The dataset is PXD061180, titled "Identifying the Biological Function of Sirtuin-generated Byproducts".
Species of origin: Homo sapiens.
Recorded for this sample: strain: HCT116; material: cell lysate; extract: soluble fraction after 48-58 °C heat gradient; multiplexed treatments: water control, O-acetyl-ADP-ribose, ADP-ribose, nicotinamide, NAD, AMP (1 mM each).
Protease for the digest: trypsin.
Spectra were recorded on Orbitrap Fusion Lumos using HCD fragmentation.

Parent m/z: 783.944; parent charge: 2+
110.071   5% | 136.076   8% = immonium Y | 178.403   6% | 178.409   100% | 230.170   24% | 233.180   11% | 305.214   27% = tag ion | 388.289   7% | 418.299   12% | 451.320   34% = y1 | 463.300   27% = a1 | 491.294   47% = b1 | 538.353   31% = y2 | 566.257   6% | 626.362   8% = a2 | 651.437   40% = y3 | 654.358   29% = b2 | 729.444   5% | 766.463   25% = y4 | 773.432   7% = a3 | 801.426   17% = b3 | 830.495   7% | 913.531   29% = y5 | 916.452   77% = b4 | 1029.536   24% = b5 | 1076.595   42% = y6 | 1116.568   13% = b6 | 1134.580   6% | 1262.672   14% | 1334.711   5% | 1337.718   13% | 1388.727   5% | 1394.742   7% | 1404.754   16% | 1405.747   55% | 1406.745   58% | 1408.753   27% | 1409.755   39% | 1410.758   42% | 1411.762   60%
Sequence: (tmtpro)-WYFDLSK(tmtpro) (99%)
Cleavages seen: 6 of 6
From protein: Amyloid beta precursor like protein 2 (APLP2, Q06481)
Protein positions: 326-332
Measured neutral mass: 1565.873 Da
Order not shown by the fragments: none